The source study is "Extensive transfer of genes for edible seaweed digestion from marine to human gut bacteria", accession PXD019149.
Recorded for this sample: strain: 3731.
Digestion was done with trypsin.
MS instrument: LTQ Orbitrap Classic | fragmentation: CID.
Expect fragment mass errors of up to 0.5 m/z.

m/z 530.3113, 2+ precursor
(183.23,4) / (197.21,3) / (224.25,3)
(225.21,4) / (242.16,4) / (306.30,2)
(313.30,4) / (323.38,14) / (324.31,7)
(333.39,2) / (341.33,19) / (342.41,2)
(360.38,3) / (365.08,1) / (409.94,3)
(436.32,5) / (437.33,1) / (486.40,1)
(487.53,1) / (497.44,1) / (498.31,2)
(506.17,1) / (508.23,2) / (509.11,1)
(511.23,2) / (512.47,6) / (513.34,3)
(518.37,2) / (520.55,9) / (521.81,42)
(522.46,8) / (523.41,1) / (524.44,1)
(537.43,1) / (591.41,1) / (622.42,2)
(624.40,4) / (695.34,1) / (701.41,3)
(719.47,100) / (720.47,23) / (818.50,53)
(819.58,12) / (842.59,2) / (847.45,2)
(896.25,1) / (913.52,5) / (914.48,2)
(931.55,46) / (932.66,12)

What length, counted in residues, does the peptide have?
It contains 10 residues.

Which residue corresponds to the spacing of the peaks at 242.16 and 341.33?
The peaks are 99.17 apart, matching valine (V) with residue mass 99.07.

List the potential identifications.
KIVPGEAFAK
Estimated confidence: 99%

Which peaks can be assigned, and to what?
719.47: y7, 818.50: y8, 931.55: y9, 521.81: p-H2O^2, 720.47: y7+i, 341.33: b3, 323.38: b3-H2O, 819.58: y8+i, 932.66: y9+i, 436.32: y4, 313.30: a3, 624.40: b6, 242.16: b2, 225.21: b2-NH3, 360.38: y7^2, 701.41: y7-H2O, 224.25: b2-H2O, 409.94: y8^2, 842.59: b8, 437.33: y4+i

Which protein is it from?
Nitroreductase family protein (DW780_20810, A0A414HF08), residues 72 to 81; the same sequence is also encoded elsewhere (other genes: 3).

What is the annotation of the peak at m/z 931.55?
m/z 931.55 is identified as y9, representing the last 9 residues (IVPGEAFAK), charge 1+.

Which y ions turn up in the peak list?
y4, y7, y8 and y9.

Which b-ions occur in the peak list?
b2, b3, b6 and b8.